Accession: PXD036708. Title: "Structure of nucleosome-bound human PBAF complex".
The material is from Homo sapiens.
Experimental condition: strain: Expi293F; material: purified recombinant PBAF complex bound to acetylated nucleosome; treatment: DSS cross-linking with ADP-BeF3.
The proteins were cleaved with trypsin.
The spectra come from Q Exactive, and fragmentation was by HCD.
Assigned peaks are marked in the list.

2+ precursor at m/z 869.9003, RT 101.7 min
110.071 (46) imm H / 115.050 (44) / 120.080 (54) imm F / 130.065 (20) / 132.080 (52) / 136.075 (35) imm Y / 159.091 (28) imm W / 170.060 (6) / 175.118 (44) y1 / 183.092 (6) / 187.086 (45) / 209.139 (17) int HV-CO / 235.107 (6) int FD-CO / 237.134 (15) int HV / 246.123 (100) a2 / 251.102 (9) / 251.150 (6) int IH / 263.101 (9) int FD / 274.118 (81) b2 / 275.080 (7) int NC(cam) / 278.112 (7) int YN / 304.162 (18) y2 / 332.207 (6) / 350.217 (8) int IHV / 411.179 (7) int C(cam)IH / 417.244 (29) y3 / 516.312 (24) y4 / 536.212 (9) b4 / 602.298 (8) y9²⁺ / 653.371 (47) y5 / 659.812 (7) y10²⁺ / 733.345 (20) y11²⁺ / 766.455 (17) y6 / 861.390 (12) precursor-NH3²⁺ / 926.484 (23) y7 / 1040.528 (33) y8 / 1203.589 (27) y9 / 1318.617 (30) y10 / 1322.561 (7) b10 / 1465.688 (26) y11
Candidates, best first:
1. SWFDYNC(cam)IHVIER (99%)
Mods: carbamidomethylation on C7 | Precursor mass error: -4.2 ppm | Species: Homo sapiens | Peptide ends: one end was not made by the enzyme | Order not shown by the fragments: S1-W2